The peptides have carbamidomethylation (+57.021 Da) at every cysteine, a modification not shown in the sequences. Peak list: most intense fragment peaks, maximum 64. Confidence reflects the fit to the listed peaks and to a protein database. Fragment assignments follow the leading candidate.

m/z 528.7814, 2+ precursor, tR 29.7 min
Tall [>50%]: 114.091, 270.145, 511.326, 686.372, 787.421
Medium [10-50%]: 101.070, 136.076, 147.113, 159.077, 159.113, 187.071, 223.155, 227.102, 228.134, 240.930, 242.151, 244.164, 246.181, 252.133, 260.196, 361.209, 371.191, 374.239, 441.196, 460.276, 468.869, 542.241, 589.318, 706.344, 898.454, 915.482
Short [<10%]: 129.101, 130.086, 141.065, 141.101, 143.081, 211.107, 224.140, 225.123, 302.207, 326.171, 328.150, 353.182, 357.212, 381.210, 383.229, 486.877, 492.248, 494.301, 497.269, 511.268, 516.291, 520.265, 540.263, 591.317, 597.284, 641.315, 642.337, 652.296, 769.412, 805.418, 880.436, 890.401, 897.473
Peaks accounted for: y(1) 147.11; y(2) 246.18; y(3) 361.21; y(4) 460.28; y(5) 589.32; y(6) 686.37; y(7) 787.42; y(8) 915.48; b(2) 270.15; b(3) 371.19; b(5) 597.28; y(1)-H2O 129.10; y(1)-NH3 130.09; y(7)-H2O 769.41; y(8)-H2O 897.47; y(8)-NH3 898.45; b(2)-H2O 252.13; b(3)-H2O 353.18; a(1) 114.09; a(2) 242.15; p-NH3^2+ 520.27; int(PE) 227.10; int(PEV) 326.17; int(TPE) 328.15; int(PEVD) 441.20; int(PEVDV) 540.26; imm Q 101.07
First choice: (ac)-VQTPEVDVK
ID confidence: confident, 99%
Competing matches: none
Modifications: acetylation on the N-terminus
Chemical formula: C46H77N11O17
Monoisotopic mass: 1055.5499 Da
Protein's organism: Homo sapiens

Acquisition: Sample organism: Homo sapiens. The peptides come from proteins digested with trypsin. Ion dissociation was performed by HCD.